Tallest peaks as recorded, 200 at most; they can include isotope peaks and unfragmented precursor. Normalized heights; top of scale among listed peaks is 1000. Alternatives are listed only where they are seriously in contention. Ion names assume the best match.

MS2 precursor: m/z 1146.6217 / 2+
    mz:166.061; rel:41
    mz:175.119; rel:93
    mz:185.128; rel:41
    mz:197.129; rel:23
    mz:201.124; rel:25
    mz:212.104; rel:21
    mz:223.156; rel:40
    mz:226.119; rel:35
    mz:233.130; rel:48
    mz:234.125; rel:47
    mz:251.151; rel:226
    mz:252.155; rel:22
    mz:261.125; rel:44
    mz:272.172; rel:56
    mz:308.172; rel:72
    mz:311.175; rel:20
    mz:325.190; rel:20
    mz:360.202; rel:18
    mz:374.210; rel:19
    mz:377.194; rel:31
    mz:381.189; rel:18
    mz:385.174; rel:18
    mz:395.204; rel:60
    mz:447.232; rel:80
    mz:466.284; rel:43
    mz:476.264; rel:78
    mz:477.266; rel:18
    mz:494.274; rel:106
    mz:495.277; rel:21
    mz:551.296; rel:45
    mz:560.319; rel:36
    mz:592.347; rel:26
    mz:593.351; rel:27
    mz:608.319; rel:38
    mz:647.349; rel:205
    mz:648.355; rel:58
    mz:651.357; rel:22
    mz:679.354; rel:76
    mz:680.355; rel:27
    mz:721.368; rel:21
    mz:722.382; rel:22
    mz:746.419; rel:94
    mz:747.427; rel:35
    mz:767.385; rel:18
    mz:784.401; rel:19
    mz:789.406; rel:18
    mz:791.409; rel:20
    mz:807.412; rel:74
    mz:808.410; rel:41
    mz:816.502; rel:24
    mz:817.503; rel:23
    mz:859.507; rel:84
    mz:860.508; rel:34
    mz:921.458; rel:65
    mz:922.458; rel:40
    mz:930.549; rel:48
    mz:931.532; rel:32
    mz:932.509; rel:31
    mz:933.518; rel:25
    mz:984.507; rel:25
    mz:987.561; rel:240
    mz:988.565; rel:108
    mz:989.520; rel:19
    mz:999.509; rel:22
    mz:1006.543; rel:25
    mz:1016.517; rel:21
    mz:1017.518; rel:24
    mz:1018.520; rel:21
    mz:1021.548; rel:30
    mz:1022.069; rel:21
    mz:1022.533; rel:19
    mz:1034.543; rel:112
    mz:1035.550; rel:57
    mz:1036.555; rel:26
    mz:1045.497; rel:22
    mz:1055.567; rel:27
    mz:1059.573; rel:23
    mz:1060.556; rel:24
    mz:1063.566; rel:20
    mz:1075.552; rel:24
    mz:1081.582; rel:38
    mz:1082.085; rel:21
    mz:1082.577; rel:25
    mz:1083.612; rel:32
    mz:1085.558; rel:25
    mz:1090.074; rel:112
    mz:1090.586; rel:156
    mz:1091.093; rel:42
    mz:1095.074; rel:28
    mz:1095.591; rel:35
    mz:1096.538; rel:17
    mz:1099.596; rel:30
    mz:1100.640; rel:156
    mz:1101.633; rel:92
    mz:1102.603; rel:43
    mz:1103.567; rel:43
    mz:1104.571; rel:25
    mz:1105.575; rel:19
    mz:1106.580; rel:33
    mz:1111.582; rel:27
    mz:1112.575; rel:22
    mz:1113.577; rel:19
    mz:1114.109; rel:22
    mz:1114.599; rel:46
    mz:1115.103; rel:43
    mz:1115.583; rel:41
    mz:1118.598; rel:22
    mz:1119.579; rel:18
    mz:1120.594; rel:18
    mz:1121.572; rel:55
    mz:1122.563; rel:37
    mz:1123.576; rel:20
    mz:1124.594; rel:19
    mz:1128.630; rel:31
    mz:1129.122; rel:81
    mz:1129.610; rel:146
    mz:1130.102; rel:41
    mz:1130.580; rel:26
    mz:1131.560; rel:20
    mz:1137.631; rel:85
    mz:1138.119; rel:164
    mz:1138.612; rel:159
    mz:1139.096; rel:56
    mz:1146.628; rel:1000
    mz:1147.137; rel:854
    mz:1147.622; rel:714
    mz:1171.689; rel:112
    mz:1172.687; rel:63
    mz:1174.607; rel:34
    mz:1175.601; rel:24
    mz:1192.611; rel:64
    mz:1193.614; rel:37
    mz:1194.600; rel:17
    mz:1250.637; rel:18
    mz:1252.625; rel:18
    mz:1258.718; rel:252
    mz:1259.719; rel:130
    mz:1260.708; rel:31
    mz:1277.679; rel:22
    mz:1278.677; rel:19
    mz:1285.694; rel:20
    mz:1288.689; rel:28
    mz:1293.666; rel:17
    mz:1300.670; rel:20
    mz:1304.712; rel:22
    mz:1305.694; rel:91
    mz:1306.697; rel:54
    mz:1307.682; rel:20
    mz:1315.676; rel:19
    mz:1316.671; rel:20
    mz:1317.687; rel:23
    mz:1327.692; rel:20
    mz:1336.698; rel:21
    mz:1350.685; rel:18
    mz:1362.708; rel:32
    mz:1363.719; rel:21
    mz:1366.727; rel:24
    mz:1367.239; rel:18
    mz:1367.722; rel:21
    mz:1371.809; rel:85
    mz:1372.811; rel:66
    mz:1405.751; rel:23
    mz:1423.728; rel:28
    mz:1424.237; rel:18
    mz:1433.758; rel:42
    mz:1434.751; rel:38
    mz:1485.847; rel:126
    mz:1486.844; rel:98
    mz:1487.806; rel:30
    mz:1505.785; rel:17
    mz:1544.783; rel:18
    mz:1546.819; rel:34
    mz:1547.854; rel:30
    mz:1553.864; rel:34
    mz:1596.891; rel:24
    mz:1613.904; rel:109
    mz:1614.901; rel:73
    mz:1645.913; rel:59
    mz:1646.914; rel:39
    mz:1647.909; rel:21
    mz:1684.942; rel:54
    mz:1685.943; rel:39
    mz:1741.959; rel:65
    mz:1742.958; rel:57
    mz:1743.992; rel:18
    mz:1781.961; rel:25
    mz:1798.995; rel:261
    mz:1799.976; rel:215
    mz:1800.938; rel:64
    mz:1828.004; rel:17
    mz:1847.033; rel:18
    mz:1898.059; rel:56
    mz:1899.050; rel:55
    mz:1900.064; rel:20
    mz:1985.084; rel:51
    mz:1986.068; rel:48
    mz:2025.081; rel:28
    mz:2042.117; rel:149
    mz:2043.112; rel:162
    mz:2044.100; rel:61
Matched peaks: p++ 1146.628, p++ iso1 1147.137, y19 1798.995, y13 1258.718, y10 987.561, b2 251.151, y6 647.349, p-NH3++ 1138.119, y22 iso1 2043.112, p-NH3++ iso1 1138.612, y11 1100.640, y22 2042.117, y13 iso1 1259.719, y15 1485.847, y23++ 1090.074, y12 1171.689, b11 1034.543, y16 1613.904, y10 iso1 988.565, b5 494.274, y15 iso1 1486.844, y7 746.419, y1 175.119, b14 1305.694, p-H2O++ 1137.631, y14 1371.809, y8 859.507, y4 447.232, b5-H2O 476.264, b8 679.354, b9 807.412, y16 iso1 1614.901, b3 308.172, y14 iso1 1372.811, b10 921.458, y18 1741.959, b13 1192.611, y12 iso1 1172.687, y22 iso2 2044.100, b4 395.204, b18 1645.913, y6 iso1 648.355, b11 iso1 1035.550, y18 iso1 1742.958, y20 1898.059, y20 iso1 1899.050, b12 1121.572, b14 iso1 1306.697, y17 1684.942, y21 1985.084, y9 930.549, b6 551.296, b12-H2O 1103.567, b16 1433.758, b9 iso1 808.410, internal AL 185.128, a2 223.156, b10 iso1 922.458, y17 iso1 1685.943, b18 iso1 1646.914, b7 608.319, y23-NH3++ 1081.582, b16 iso1 1434.751, b13 iso1 1193.614, y5 560.319, y7 iso1 747.427, b17 1546.819, b13-H2O 1174.607, y8 iso1 860.508, b15 1362.708, y11-NH3 1083.612, b4-H2O 377.194, y22++ 1021.548, y22-NH3 2025.081, b8 iso1 680.355, b11 iso2 1036.555, b12-H2O iso1 1104.571, internal LS 201.124, y19-NH3 1781.961, a11 1006.543, b13-H2O iso1 1175.601, y16-NH3 1596.891, b11-NH3 1017.518, b23++ 1059.573, a16 1405.751, a8 651.357, b2 iso1 252.155, y23-NH3++ iso1 1082.085, b15 iso1 1363.719, b18 iso2 1647.909, b5 iso1 495.277, b11-NH3 iso1 1018.520, y20 iso2 1900.064, b12-H2O iso2 1105.575, b5-H2O iso1 477.266, b9-H2O 789.406, y3 360.202, internal HGSV 381.189, b20-H2O 1828.004
Putative peptide: LHGSVGGAQNLSALGALVSLSNAR
Match confidence: almost certain
Mods: none; Elemental formula: C97H166N32O32; Theoretical neutral mass: 2291.2346 Da; Share of listed intensity explained: 68%; Bond coverage: 22 of 23; Protein match: Proline-, glutamic acid- and leucine-rich protein 1 (PELP1, Q8IZL8); Taxon: Homo sapiens; Neutral mass: 2291.229 Da; Order not fixed by the main ion series: N22-A23

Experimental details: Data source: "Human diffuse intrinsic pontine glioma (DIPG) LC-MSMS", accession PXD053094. Species sampled: Homo sapiens. Recorded for this sample: material: anti-Flag immunoprecipitate from whole-cell lysate; extract: Flag affinity pull-down, SDS-PAGE gel bands. Enzyme: trypsin. The instrument in this experiment was Q Exactive HF; ions were fragmented by HCD.